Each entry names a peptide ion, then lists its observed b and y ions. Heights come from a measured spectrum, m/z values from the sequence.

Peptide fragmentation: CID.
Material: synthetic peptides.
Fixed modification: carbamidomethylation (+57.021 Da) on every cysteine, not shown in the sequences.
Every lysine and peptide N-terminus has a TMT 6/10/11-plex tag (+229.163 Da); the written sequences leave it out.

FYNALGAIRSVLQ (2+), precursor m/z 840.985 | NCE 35
#1 260.160 | 20 y2
#2 377.239 | 140 b1
#3 540.302 | 110 b2
#4 602.362 | 80 y5
#5 618.359 | 190 b9++
#6 652.870 | 20 y12++
#7 654.345 | 220 b3
#8 661.875 | 150 b10++
#9 711.409 | 519 b11++
#10 715.446 | 70 y6
#11 725.382 | 420 b4
#12 767.951 | 999 b12++
#13 786.483 | 60 y7
#14 895.488 | 110 b6
#15 956.589 | 220 y9
#16 966.525 | 250 b7
#17 1027.626 | 150 y10
#18 1079.609 | 120 b8
#19 1141.669 | 220 y11
#20 1235.710 | 20 b9
#21 1304.732 | 270 y12
#22 1421.810 | 40 b11
#23 1534.894 | 40 b12

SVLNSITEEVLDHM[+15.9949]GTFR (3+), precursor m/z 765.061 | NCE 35
#1 382.679 | 300 y6++
#2 416.271 | 200 b2
#3 440.193 | 200 y7++
#4 480.257 | 300 y4
#5 496.735 | 200 y8++
#6 529.355 | 400 b3
#7 546.269 | 400 y9++
#8 610.790 | 200 y10++
#9 627.292 | 400 y5
#10 643.398 | 400 b4
#11 675.311 | 699 y11++
#12 725.835 | 400 y12++
#13 730.430 | 699 b5
#14 782.377 | 200 y13++
#15 825.893 | 100 y14++
#16 833.946 | 300 b13++
#17 843.514 | 999 b6
#18 879.378 | 799 y7
#19 882.915 | 100 y15++
#20 907.464 | 300 b14++
#21 935.975 | 100 b15++
#22 944.561 | 599 b7
#23 986.498 | 100 b16++
#24 992.462 | 699 y8
#25 1060.033 | 100 b17++
#26 1073.604 | 300 b8
#27 1091.530 | 300 y9
#28 1202.647 | 599 b9
#29 1220.573 | 100 y10
#30 1301.715 | 200 b10
#31 1450.663 | 100 y12
#32 1529.826 | 400 b12

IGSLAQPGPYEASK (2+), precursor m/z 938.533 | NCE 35
#1 343.254 | 30 b1
#2 376.276 | 30 y1
#3 400.276 | 30 b2
#4 463.308 | 50 y2
#5 487.308 | 80 b3
#6 534.345 | 100 y3
#7 539.293 | 20 y8++
#8 600.392 | 150 b4
#9 663.387 | 30 y4
#10 671.429 | 240 b5
#11 799.488 | 789 b6
#12 896.540 | 10 b7
#13 923.504 | 70 y6
#14 953.562 | 30 b8
#15 980.525 | 80 y7
#16 1077.578 | 999 y8
#17 1205.636 | 30 y9
#18 1213.678 | 10 b10
#19 1276.673 | 100 y10
#20 1342.720 | 50 b11
#21 1389.758 | 20 y11
#22 1413.758 | 20 b12
#23 1476.790 | 10 y12
#24 1500.790 | 20 b13
#25 1533.811 | 60 y13

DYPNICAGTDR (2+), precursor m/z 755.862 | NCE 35
#1 345.197 | 729 b1
#2 391.194 | 10 y3
#3 448.215 | 50 y4
#4 502.235 | 60 y9++
#5 508.260 | 519 b2
#6 519.252 | 100 y5
#7 583.767 | 20 y10++
#8 605.313 | 30 b3
#9 679.283 | 180 y6
#10 719.356 | 330 b4
#11 792.367 | 90 y7
#12 832.440 | 310 b5
#13 906.410 | 100 y8
#14 992.471 | 240 b6
#15 1003.463 | 999 y9
#16 1063.508 | 180 b7
#17 1120.529 | 60 b8
#18 1166.526 | 649 y10
#19 1221.577 | 30 b9
#20 1336.604 | 450 b10

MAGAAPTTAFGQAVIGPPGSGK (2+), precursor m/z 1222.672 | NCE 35
#1 361.211 | 20 b1
#2 376.276 | 20 y1
#3 432.248 | 50 b2
#4 433.297 | 40 y2
#5 489.269 | 100 b3
#6 520.329 | 40 y3
#7 560.306 | 200 b4
#8 577.351 | 60 y4
#9 631.344 | 320 b5
#10 674.403 | 170 y5
#11 771.456 | 519 y6
#12 828.478 | 999 y7
#13 829.444 | 290 b7
#14 930.492 | 70 b8
#15 941.562 | 450 y8
#16 943.023 | 120 y18++
#17 1001.529 | 110 b9
#18 1040.630 | 160 y9
#19 1111.667 | 160 y10
#20 1148.597 | 160 b10
#21 1205.619 | 40 b11
#22 1239.726 | 10 y11
#23 1296.747 | 140 y12
#24 1333.677 | 140 b12
#25 1404.714 | 210 b13
#26 1443.816 | 110 y13
#27 1503.783 | 380 b14
#28 1514.853 | 60 y14
#29 1615.901 | 50 y15
#30 1616.867 | 529 b15
#31 1673.888 | 240 b16
#32 1814.001 | 260 y17
#33 1885.038 | 50 y18

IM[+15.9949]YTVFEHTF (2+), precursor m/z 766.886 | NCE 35
#1 267.134 | 41 y2
#2 343.254 | 27 b1
#3 404.193 | 96 y3
#4 490.290 | 14 b2
#5 533.235 | 27 y4
#6 633.823 | 999 b8++
#7 653.353 | 178 b3
#8 680.304 | 68 y5
#9 684.347 | 985 b9++
#10 754.401 | 27 b4
#11 853.469 | 205 b5
#12 1000.538 | 205 b6
#13 1129.580 | 684 b7
#14 1190.519 | 27 y9
#15 1266.639 | 55 b8

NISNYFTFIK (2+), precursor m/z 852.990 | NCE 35
#1 344.213 | 659 b1
#2 376.276 | 879 y1
#3 442.776 | 50 y5++
#4 457.297 | 480 b2
#5 489.360 | 440 y2
#6 544.329 | 300 b3
#7 636.428 | 539 y3
#8 658.372 | 539 b4
#9 737.476 | 659 y4
#10 821.435 | 709 b5
#11 884.544 | 689 y5
#12 968.504 | 519 b6
#13 1047.608 | 410 y6
#14 1069.552 | 400 b7
#15 1161.651 | 350 y7
#16 1216.620 | 370 b8
#17 1248.683 | 999 y8
#18 1329.704 | 639 b9
#19 1361.767 | 310 y9

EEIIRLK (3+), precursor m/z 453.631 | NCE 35
#1 323.234 | 20 y3++
#2 359.213 | 50 b1
#3 376.276 | 280 y1
#4 379.776 | 30 y4++
#5 435.766 | 769 b5++
#6 488.255 | 260 b2
#7 489.360 | 290 y2
#8 492.308 | 60 b6++
#9 500.839 | 340 y6++
#10 601.339 | 999 b3
#11 714.424 | 80 b4

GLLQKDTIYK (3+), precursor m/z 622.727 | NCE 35
#1 287.192 | 30 b1
#2 376.276 | 90 y1
#3 377.239 | 20 y4++
#4 400.276 | 60 b2
#5 499.842 | 90 b5++
#6 513.360 | 60 b3
#7 539.339 | 220 y2
#8 557.355 | 999 b6++
#9 607.879 | 290 b7++
#10 613.381 | 80 y6++
#11 641.418 | 40 b4
#12 652.423 | 70 y3
#13 664.421 | 150 b8++
#14 677.411 | 80 y7++
#15 733.953 | 130 y8++
#16 745.953 | 110 b9++
#17 753.471 | 390 y4
#18 790.495 | 50 y9++
#19 868.498 | 60 y5
#20 1113.703 | 20 b6

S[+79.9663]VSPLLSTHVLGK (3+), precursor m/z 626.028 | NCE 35
#1 188.642 | 10 y1++
#2 273.694 | 10 y3++
#3 323.228 | 20 y4++
#4 376.276 | 280 y1
#5 391.758 | 90 y5++
#6 397.169 | 60 b1
#7 433.297 | 529 y2
#8 442.282 | 30 y6++
#9 485.798 | 70 y7++
#10 496.237 | 20 b2
#11 542.340 | 70 y8++
#12 546.381 | 999 y3
#13 583.269 | 180 b3
#14 598.882 | 769 y9++
#15 616.318 | 410 b9++
#16 645.450 | 340 y4
#17 647.408 | 100 y10++
#18 665.852 | 629 b10++
#19 680.322 | 140 b4
#20 690.924 | 40 y11++
#21 722.394 | 300 b11++
#22 740.458 | 110 y12++
#23 750.905 | 80 b12++
#24 782.509 | 110 y5
#25 793.406 | 110 b5
#26 883.556 | 20 y6
#27 906.490 | 80 b6
#28 970.588 | 30 y7
#29 993.522 | 10 b7
#30 1094.570 | 120 b8

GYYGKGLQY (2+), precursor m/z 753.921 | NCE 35
#1 287.192 | 60 b1
#2 423.224 | 20 y3
#3 450.255 | 150 b2
#4 514.302 | 170 b5++
#5 529.298 | 30 y7++
#6 542.813 | 270 b6++
#7 599.355 | 609 b7++
#8 613.318 | 130 b3
#9 663.385 | 999 b8++
#10 670.340 | 40 b4
#11 837.503 | 50 y5
#12 894.525 | 230 y6
#13 1027.598 | 30 b5
#14 1057.588 | 200 y7
#15 1084.619 | 30 b6
#16 1197.703 | 70 b7
#17 1220.651 | 60 y8